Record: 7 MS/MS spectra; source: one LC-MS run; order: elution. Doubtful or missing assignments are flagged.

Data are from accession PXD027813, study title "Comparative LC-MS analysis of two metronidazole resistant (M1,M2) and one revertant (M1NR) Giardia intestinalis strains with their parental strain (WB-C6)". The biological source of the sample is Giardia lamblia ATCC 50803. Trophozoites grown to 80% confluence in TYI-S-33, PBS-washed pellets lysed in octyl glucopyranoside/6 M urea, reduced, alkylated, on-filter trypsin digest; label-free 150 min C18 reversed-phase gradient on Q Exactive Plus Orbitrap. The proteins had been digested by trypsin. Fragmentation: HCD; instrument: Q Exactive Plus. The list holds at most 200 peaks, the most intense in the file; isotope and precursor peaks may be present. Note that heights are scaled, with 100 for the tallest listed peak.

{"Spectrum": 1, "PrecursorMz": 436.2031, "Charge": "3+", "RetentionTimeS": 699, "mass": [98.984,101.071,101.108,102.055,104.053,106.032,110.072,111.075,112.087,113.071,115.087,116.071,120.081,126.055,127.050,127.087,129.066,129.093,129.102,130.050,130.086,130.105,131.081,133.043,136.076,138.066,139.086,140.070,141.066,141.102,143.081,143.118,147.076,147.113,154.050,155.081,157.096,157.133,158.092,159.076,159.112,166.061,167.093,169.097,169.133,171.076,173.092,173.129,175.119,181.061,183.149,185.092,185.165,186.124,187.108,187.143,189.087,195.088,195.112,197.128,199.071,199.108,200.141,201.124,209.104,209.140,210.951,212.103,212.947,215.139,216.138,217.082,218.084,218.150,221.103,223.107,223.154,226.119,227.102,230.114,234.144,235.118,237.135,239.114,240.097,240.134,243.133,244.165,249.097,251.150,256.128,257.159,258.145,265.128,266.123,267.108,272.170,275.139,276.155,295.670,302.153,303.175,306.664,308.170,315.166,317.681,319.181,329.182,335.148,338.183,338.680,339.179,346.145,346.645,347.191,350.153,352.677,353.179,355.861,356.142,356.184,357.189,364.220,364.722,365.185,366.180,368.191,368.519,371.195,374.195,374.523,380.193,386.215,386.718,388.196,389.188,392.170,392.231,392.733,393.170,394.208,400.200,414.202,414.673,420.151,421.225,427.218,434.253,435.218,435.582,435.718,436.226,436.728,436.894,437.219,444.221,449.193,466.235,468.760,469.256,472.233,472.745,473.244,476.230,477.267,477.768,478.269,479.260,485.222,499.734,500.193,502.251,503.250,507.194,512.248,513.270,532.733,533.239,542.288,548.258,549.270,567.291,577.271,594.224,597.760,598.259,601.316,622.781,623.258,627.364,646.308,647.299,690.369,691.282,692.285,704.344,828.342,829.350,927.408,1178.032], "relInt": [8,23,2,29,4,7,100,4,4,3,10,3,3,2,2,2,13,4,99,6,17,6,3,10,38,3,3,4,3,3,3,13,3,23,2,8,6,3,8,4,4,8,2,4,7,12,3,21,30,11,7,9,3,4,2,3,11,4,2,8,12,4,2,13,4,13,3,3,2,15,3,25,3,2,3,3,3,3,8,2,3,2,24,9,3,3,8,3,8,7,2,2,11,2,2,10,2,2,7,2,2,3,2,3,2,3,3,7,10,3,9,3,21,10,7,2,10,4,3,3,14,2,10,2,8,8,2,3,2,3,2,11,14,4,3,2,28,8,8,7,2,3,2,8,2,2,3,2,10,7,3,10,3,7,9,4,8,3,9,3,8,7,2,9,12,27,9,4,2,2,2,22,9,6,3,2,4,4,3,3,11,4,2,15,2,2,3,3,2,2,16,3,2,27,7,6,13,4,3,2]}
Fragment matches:
- 175.119: y1
- 335.148: y2
- 507.194: y3
- 594.224: y4
- 691.282: y5
- 346.145: y5(2+)
- 828.342: y6
- 414.673: y6(2+)
- 927.408: y7
- 532.733: y8(2+)
- 243.133: b2
- 380.193: b3
- 479.260: b4
- 240.134: b4(2+)
- 158.092: y1-NH3
- 215.139: a2
- 374.195: HVH internal
- 102.055: imm E
- 110.072: imm H
- 112.087: imm R-NH3
- 133.043: imm C(cam)
- 111.075: imm H M+1
- 346.645: y5(2+) M+1
- 533.239: y8(2+) M+1
- 692.285: y5 M+1
- 829.350: y6 M+1
Proposed sequence: LEHVHPSD(+57.02)C(+57.02)R
Match confidence: 0.90
Other candidates: -
Chemical formula: C53H83N19O18S | Calculated monoisotopic mass: 1305.5884 Da | Precursor error: -0.7 ppm

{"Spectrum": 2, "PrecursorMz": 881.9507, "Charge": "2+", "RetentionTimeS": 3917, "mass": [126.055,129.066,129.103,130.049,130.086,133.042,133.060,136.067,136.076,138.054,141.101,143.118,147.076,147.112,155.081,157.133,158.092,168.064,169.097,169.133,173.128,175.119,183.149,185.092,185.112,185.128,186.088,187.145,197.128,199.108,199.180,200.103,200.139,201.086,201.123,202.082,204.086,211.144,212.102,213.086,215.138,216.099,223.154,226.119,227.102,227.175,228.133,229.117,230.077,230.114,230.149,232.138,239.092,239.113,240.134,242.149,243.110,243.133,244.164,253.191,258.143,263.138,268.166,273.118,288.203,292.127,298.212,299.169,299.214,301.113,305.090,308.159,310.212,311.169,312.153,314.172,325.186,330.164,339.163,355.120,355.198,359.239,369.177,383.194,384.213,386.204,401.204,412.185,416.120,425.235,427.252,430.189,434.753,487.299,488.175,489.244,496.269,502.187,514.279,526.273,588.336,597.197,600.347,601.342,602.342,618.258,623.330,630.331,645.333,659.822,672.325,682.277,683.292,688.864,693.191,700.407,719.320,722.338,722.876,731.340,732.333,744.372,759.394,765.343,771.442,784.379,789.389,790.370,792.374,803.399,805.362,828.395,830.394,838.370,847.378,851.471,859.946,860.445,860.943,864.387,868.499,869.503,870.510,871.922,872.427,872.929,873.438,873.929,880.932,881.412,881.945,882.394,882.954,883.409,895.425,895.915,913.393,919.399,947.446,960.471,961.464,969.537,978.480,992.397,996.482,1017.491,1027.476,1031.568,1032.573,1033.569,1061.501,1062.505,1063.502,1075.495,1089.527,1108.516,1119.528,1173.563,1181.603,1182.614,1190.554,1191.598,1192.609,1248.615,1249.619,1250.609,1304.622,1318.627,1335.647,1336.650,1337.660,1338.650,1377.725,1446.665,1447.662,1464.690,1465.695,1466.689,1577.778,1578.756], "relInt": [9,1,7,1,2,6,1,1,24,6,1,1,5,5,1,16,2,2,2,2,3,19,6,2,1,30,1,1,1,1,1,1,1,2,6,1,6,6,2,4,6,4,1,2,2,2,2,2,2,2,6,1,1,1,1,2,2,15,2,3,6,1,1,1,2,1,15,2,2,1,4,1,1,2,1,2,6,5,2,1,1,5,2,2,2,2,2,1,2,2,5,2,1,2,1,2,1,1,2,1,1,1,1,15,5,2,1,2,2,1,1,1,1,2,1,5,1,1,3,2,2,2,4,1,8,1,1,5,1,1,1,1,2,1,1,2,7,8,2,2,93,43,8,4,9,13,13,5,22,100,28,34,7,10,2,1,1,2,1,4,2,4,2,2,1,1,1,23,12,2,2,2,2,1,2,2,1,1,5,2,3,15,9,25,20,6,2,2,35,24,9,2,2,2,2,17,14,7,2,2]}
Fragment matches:
- 175.119: y1
- 288.203: y2
- 359.239: y3
- 487.299: y4
- 601.342: y5
- 700.407: y6
- 771.442: y7
- 868.499: y8
- 434.753: y8(2+)
- 1031.568: y9
- 1191.598: y10
- 1248.615: y11
- 1335.647: y12
- 1464.690: y13
- 1577.778: y14
- 789.389: y14(2+)
- 185.128: b2
- 298.212: b3
- 427.252: b4
- 731.340: b7
- 158.092: y1-NH3
- 851.471: y8-NH3
- 1318.627: y12-NH3
- 1447.662: y13-NH3
- 157.133: a2
- 141.101: PA-CO internal
- 169.097: PA internal
- 199.180: II-CO internal
- 200.103: QA internal
- 215.138: IE-CO internal
- 227.175: II internal
- 243.110: NQ internal
- 243.133: IE internal
- 268.166: PAV internal
- 305.090: SGC(+57.02) internal
- 312.153: IES-H2O internal
- 330.164: IES internal
- 133.042: imm C(cam)
- 136.076: imm Y
- 299.214: b3 M+1
- 602.342: y5 M+1
- 869.503: y8 M+1
- 870.510: y8 M+2
- 1032.573: y9 M+1
- 1033.569: y9 M+2
- 1192.609: y10 M+1
- 1249.619: y11 M+1
- 1336.650: y12 M+1
- 1337.660: y12 M+2
- 1465.695: y13 M+1
- 1466.689: y13 M+2
Proposed sequence: AIIESGC(+57.02)YPAVNQAIR isolated at M+1
Match confidence: 0.99
Other candidates: -
Chemical formula: C76H124N22O24S | Calculated monoisotopic mass: 1760.8880 Da

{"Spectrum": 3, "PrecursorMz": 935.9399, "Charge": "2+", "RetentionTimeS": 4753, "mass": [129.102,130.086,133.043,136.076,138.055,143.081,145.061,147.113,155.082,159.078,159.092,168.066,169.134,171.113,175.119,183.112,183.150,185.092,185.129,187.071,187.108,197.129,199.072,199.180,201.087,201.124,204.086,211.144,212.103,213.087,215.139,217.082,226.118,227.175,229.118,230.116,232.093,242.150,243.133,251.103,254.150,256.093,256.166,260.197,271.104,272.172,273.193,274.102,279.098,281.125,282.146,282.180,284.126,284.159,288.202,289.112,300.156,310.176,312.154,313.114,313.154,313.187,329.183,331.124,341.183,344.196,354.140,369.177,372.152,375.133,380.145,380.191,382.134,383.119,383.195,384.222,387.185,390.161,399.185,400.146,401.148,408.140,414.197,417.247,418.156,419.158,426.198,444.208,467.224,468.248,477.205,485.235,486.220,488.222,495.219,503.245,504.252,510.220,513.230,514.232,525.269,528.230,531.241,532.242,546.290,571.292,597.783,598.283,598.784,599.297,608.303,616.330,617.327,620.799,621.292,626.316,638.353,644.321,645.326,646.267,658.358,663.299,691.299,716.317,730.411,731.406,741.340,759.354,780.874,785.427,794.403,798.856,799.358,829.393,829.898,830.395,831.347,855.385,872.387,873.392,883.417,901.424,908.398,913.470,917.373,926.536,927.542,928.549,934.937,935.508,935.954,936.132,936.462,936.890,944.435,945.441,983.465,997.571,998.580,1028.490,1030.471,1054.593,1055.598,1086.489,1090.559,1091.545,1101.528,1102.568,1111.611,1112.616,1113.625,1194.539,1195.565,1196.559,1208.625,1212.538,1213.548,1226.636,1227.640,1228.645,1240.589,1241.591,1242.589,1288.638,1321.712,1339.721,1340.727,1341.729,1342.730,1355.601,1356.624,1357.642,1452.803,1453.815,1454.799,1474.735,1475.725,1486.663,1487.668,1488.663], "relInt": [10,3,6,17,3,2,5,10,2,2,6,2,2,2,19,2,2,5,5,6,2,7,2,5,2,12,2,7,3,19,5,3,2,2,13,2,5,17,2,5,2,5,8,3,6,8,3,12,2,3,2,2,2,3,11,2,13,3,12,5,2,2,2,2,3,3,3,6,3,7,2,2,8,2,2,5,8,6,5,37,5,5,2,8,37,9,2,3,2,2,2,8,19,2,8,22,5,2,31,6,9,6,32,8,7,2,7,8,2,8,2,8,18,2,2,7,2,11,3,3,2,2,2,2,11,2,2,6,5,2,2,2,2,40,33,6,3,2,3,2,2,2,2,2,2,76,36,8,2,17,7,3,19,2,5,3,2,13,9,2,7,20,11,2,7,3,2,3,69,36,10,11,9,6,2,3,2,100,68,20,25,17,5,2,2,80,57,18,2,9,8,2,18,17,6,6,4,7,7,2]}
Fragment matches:
- 147.113: y1
- 310.176: y2
- 468.248: y4
- 525.269: y5
- 638.353: y6
- 785.427: y7
- 913.470: y8
- 1028.490: y9
- 1240.589: y11
- 620.799: y11(2+)
- 1355.601: y12
- 1486.663: y13
- 143.081: b2
- 256.166: b3
- 384.222: b4
- 129.102: y1-H2O
- 130.086: y1-NH3
- 798.856: y14-H2O(2+)
- 855.385: y15-H2O(2+)
- 136.076: imm Y
- 799.358: y14-H2O(2+) M+1
- 1241.591: y11 M+1
- 1242.589: y11 M+2
- 1487.668: y13 M+1
- 1488.663: y13 M+2
Proposed sequence: AALQMDPDDQFLGSAYK isolated at M+1
Match confidence: 0.60
Other candidates: -

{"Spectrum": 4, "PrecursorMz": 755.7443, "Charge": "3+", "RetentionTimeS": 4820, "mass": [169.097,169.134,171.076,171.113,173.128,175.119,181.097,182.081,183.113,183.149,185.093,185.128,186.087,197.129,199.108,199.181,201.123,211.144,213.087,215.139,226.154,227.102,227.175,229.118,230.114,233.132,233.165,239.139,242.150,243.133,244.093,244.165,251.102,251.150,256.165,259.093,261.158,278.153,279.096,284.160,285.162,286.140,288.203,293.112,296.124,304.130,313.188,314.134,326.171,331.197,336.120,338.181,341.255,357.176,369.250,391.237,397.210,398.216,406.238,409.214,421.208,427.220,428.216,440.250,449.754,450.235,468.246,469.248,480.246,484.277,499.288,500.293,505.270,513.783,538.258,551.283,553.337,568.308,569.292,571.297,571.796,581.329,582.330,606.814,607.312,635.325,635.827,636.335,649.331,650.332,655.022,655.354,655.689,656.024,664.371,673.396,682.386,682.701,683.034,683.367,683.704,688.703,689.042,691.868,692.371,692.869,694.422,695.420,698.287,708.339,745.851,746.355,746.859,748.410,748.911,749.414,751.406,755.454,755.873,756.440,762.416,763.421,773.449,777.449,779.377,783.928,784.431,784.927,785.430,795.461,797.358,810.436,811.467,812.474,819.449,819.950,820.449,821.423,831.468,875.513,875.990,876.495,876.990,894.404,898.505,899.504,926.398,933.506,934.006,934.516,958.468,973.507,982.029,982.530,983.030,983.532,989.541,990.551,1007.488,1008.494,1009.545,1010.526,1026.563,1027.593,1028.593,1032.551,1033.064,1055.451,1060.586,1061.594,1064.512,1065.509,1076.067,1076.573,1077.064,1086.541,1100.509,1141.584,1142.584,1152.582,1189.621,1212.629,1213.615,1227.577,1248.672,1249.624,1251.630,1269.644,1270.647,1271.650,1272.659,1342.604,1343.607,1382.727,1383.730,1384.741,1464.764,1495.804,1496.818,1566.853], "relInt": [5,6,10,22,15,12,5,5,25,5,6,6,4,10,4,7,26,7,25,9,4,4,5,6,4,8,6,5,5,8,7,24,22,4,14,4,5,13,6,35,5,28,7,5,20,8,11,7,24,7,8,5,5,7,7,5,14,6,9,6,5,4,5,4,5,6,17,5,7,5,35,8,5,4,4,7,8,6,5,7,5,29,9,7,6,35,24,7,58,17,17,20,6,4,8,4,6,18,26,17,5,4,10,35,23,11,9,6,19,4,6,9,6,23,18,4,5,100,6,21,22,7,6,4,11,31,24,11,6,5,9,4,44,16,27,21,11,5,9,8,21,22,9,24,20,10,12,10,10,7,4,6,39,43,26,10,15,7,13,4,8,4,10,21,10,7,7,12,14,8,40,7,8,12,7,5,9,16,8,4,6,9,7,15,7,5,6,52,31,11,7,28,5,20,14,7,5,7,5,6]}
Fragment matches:
- 244.165: y2
- 331.197: y3
- 499.288: y5
- 811.467: y8
- 406.238: y8(2+)
- 898.505: y9
- 449.754: y9(2+)
- 1026.563: y10
- 513.783: y10(2+)
- 1141.584: y11
- 571.297: y11(2+)
- 1212.629: y12
- 606.814: y12(2+)
- 1269.644: y13
- 635.325: y13(2+)
- 1382.727: y14
- 691.868: y14(2+)
- 1495.804: y15
- 748.410: y15(2+)
- 1566.853: y16
- 783.928: y16(2+)
- 819.449: y17(2+)
- 875.990: y18(2+)
- 933.506: y19(2+)
- 982.029: y20(2+)
- 655.022: y20(3+)
- 1032.551: y21(2+)
- 688.703: y21(3+)
- 1076.067: y22(2+)
- 201.123: b2
- 226.154: y2-H2O
- 313.188: y3-H2O
- 505.270: y10-NH3(2+)
- 1251.630: y13-H2O
- 810.436: y17-H2O(2+)
- 973.507: y20-NH3(2+)
- 183.113: b2-H2O
- 284.160: b3-H2O
- 751.406: b8-H2O
- 173.128: a2
- 169.097: PA internal
- 171.113: IG internal
- 181.097: TP-H2O internal
- 185.093: SP internal
- 185.128: LA internal
- 199.108: TP internal
- 199.181: LI-CO internal
- 213.087: PD internal
- 227.175: LI internal
- 229.118: DL internal
- 242.150: IGA internal
- 244.093: DQ internal
- 256.165: LAA internal
- 286.140: STP internal
- 296.124: TPD-H2O internal
- 314.134: TPD internal
- 326.171: PDL internal
- 357.176: IGAD internal
- 369.250: LAAL internal
- 397.210: PDLA internal
- 427.220: TPDL internal
- 468.246: PDLAA internal
- 568.308: PSKPAS internal
- 581.329: PDLAAL internal
- 285.162: b3-H2O M+1
- 398.216: PDLA internal M+1
- 469.248: PDLAA internal M+1
- 500.293: y5 M+1
- 571.796: y11(2+) M+1
- 582.330: PDLAAL internal M+1
- 607.312: y12(2+) M+1
- 635.827: y13(2+) M+1
- 636.335: y13(2+) M+2
- 655.354: y20(3+) M+1
- 655.689: y20(3+) M+2
- 656.024: y20(3+) M+3
- 689.042: y21(3+) M+1
- 692.371: y14(2+) M+1
- 692.869: y14(2+) M+2
- 748.911: y15(2+) M+1
- 749.414: y15(2+) M+2
- 784.431: y16(2+) M+1
- 784.927: y16(2+) M+2
- 785.430: y16(2+) M+3
- 812.474: y8 M+1
- 819.950: y17(2+) M+1
- 820.449: y17(2+) M+2
- 876.495: y18(2+) M+1
- 876.990: y18(2+) M+2
- 899.504: y9 M+1
- 934.006: y19(2+) M+1
- 982.530: y20(2+) M+1
- 983.030: y20(2+) M+2
- 983.532: y20(2+) M+3
- 1076.573: y22(2+) M+1
- 1142.584: y11 M+1
- 1270.647: y13 M+1
- 1271.650: y13 M+2
- 1272.659: y13 M+3
- 1383.730: y14 M+1
- 1384.741: y14 M+2
- 1496.818: y15 M+1
Proposed sequence: ISTPDLAALIGADQSPSKPASPK isolated at M+1
Match confidence: 0.99
Other candidates: -
Chemical formula: C99H166N26O34 | Calculated monoisotopic mass: 2263.2060 Da

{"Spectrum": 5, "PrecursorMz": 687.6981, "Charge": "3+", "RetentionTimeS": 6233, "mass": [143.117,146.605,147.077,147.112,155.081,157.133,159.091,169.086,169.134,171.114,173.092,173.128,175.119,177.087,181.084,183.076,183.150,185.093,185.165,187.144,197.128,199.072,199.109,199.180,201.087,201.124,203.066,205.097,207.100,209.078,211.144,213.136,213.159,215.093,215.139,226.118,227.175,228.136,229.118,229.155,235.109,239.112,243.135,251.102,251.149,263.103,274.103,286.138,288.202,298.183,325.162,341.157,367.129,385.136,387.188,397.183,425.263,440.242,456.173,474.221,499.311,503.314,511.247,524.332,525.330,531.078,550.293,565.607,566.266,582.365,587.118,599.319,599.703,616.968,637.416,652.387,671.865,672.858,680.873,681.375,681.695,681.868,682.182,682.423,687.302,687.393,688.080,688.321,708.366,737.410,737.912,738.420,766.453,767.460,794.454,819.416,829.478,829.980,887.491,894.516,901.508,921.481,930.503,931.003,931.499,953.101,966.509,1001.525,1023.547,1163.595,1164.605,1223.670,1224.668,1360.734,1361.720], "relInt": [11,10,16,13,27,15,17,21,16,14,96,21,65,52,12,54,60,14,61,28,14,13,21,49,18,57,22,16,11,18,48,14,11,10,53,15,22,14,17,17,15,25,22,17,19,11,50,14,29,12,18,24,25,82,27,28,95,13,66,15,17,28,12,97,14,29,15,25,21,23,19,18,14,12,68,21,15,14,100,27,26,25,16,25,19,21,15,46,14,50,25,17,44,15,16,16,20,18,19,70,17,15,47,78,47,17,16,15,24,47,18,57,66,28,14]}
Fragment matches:
- 175.119: y1
- 288.202: y2
- 425.263: y3
- 213.136: y3(2+)
- 524.332: y4
- 637.416: y5
- 766.453: y6
- 894.516: y7
- 1023.547: y8
- 1223.670: y10
- 1360.734: y11
- 680.873: y11(2+)
- 737.410: y12(2+)
- 829.478: y14(2+)
- 930.503: y16(2+)
- 201.087: b2
- 671.865: y11-H2O(2+)
- 183.076: b2-H2O
- 385.136: b4-H2O
- 456.173: b5-H2O
- 173.092: a2
- 681.695: precursor-NH3(3+)
- 274.103: ASD internal
- 387.188: SDAI internal
- 681.375: y11(2+) M+1
- 737.912: y12(2+) M+1
- 738.420: y12(2+) M+2
- 767.460: y6 M+1
- 829.980: y14(2+) M+1
- 931.003: y16(2+) M+1
- 931.499: y16(2+) M+2
- 1224.668: y10 M+1
Proposed sequence: EASDAIIHSLEQELVHLR isolated at M+1
Match confidence: 0.99
Other candidates: -
Chemical formula: C89H146N26O30 | Calculated monoisotopic mass: 2059.0698 Da

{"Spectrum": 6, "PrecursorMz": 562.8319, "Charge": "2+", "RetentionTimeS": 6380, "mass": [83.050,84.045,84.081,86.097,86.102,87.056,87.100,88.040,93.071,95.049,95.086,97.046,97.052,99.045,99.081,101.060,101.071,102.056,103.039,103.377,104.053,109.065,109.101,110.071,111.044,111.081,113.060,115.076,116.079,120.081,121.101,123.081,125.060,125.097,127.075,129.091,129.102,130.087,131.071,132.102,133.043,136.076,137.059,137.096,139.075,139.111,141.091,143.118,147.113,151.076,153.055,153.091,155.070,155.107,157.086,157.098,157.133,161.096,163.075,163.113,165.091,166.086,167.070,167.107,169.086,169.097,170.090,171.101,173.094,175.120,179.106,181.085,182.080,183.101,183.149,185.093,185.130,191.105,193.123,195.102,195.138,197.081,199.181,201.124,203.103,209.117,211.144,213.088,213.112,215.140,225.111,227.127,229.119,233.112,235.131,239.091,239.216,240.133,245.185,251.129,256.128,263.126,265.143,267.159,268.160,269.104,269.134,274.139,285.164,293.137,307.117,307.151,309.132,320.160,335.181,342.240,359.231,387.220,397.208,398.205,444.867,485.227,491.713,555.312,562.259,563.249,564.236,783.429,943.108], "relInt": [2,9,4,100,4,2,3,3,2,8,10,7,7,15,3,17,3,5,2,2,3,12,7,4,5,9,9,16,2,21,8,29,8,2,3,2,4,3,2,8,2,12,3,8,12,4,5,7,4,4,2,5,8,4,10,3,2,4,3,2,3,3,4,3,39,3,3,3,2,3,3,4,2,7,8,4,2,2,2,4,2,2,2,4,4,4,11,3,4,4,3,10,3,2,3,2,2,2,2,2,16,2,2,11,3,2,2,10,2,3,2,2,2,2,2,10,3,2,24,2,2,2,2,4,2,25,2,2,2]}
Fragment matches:
- 132.102: y1
- 245.185: y2
- 342.240: y3
- 203.103: b2
- 274.139: b3
- 387.220: b4
- 555.312: b6
- 783.429: b8
- 185.093: b2-H2O
- 256.128: b3-H2O
- 359.231: a4
- 397.208: PALD internal
- 86.097: imm L/I
- 88.040: imm D
- 87.100: imm L/I M+1
Proposed sequence: TTALPALDPLL
Match confidence: 0.85
Other candidates: -
Chemical formula: C52H89N11O16 | Calculated monoisotopic mass: 1123.6489 Da | Precursor error: +0.3 ppm | Specificity: one end was not made by the enzyme

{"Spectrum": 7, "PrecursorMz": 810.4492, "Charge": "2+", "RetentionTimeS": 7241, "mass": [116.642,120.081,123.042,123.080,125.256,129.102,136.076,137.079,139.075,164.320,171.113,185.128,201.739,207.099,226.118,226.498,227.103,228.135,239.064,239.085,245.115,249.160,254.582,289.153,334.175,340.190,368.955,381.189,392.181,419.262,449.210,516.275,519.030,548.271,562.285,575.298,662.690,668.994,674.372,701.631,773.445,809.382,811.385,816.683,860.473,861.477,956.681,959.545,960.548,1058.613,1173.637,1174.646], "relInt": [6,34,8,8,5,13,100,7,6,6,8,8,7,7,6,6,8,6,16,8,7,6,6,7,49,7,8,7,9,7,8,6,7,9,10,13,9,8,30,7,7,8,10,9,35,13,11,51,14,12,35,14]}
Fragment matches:
- 575.298: y5
- 674.372: y6
- 773.445: y7
- 860.473: y8
- 959.545: y9
- 1058.613: y10
- 1173.637: y11
- 171.113: b2
- 334.175: b3
- 562.285: b5
- 129.102: y1-H2O
- 392.181: YLD internal
- 136.076: imm Y
- 137.079: imm Y M+1
- 861.477: y8 M+1
- 960.548: y9 M+1
- 1174.646: y11 M+1
Proposed sequence: LGYLDVVSVVLDAEK
Match confidence: 0.99
Other candidates: -
Chemical formula: C74H122N16O24 | Calculated monoisotopic mass: 1618.8818 Da | Precursor error: +1.3 ppm | Specificity: one end was not made by the enzyme